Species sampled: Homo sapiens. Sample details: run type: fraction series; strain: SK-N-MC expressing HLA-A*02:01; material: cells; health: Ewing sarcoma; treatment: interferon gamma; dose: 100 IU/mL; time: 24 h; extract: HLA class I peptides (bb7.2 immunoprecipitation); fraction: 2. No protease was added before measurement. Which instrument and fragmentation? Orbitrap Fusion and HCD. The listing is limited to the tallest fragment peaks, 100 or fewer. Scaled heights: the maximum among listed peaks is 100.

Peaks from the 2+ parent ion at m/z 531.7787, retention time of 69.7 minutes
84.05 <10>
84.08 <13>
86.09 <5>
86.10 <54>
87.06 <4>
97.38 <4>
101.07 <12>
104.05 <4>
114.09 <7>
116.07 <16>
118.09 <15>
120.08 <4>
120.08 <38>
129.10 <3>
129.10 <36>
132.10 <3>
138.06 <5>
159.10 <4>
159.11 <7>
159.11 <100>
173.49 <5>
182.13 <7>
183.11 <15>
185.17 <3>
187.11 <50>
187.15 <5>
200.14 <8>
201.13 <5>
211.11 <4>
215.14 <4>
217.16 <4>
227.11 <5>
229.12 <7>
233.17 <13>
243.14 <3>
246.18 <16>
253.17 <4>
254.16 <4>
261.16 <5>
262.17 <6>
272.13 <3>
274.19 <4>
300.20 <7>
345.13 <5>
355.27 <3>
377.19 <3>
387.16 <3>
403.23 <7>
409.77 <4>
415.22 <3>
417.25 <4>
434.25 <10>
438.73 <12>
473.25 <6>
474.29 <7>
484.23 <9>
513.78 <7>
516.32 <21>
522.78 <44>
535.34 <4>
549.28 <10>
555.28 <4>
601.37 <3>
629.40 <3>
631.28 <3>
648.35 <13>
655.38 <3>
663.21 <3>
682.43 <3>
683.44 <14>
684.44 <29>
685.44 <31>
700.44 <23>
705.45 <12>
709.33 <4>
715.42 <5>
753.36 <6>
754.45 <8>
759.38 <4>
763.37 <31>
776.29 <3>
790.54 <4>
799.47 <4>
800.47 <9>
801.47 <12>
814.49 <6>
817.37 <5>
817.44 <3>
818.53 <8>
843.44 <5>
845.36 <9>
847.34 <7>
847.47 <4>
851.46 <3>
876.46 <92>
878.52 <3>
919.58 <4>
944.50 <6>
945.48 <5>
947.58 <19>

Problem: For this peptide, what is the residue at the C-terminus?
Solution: V, that is, valine.

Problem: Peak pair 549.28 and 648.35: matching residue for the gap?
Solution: The gap equals 99.07 and corresponds to valine (V), which has a residue mass of 99.07.

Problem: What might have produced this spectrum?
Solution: SVLDVDGMKV
Assignment confidence: 99%
Lower-ranked matches: none

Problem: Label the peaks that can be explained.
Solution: 84.08 is immonium K-17; 86.10 is immonium L/I; 104.05 is immonium M; 118.09 is y1; 159.11 is a2; 187.11 is b2; 246.18 is y2; 272.13 is internal VDG; 300.20 is b3; 387.16 is internal DVDG; 415.22 is b4; 434.25 is y4; 438.73 is y8^2; 473.25 is b9^2; 522.78 is precursor-18^2; 549.28 is y5; 648.35 is y6; 763.37 is y7; 876.46 is y8; 945.48 is b9